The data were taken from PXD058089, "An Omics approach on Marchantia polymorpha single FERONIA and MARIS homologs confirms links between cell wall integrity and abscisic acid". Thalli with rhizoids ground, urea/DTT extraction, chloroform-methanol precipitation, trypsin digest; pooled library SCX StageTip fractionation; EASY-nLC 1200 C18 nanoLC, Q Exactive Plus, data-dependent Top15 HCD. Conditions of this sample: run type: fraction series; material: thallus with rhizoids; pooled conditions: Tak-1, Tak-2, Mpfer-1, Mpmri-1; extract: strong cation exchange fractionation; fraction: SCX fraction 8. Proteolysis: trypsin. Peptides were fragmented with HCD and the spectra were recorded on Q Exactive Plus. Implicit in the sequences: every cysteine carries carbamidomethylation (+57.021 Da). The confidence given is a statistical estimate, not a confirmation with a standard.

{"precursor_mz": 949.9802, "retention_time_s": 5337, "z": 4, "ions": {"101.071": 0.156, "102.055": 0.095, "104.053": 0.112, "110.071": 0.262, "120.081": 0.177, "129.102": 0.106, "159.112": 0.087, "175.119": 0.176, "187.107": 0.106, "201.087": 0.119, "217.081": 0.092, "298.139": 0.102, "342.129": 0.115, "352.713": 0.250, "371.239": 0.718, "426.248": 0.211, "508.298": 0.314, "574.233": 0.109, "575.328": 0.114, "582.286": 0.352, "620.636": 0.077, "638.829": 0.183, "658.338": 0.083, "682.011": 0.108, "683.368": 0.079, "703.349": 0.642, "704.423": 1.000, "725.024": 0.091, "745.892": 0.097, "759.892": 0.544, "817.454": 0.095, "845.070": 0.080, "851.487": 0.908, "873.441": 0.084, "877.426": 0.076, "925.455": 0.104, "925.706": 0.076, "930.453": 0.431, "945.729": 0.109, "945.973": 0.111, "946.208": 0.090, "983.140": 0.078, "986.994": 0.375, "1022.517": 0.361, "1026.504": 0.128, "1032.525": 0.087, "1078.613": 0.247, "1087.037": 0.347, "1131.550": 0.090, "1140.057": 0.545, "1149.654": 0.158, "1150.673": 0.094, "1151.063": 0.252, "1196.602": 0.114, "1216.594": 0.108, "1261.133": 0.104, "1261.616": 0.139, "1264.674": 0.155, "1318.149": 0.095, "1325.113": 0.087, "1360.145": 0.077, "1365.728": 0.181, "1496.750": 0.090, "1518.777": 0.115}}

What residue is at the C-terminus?
That is arginine (R).

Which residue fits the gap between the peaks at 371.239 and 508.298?
A residue mass of 137.059, that of histidine (H), matches the observed gap of 137.059.

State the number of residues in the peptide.
A total of 34 residues.

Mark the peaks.
175.12 -> y1, 371.24 -> y3, 508.30 -> y4, 704.42 -> y6, 352.71 -> y6^2, 851.49 -> y7, 426.25 -> y7^2, 1078.61 -> y9, 1149.65 -> y10, 575.33 -> y10^2, 1264.67 -> y11, 1365.73 -> y12, 683.37 -> y12^2, 1496.75 -> y13, 877.43 -> y15^2, 1140.06 -> y20^2, 1196.60 -> y21^2, 1261.13 -> y22^2, 1032.53 -> y28^3, 187.11 -> b2, 574.23 -> b5, 1026.50 -> b10, 582.29 -> b11^2, 638.83 -> b12^2, 703.35 -> b13^2, 1518.78 -> b14, 759.89 -> b14^2, 930.45 -> b17^2, 620.64 -> b17^3, 986.99 -> b18^2, 658.34 -> b18^3, 1022.52 -> b19^2, 682.01 -> b19^3, 1087.04 -> b20^2, 725.02 -> b20^3, 1151.06 -> b21^2, 1216.59 -> b22^2, 845.07 -> b23^3, 1360.15 -> b25^2, 1131.55 -> y20-NH3^2, 298.14 -> b3-H2O, 159.11 -> a2, 945.73 -> precursor-NH3^4, 201.09 -> int(AE), 217.08 -> int(SE), 342.13 -> int(PED), 101.07 -> imm(Q), 102.06 -> imm(E), 104.05 -> imm(M), 110.07 -> imm(H), 120.08 -> imm(F), 945.97 -> precursor-NH3^4 iso1

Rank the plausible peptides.
VSEEEKPGAVHLELPEDIAEQMTDAQVFPVHPVR (0.99)

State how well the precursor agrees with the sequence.
The theoretical m/z is 949.9767, which gives an error of +3.7 ppm.

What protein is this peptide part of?
NADP-dependent glyceraldehyde-3-phosphate dehydrogenase (Mp_1g26970, A0AAF6AUQ1), residues 146 to 179; the same sequence is also encoded elsewhere (other genes: 1).

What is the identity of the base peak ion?
m/z 704.423 is labelled y6, which refers to the last 6 residues (PVHPVR), charge 1+.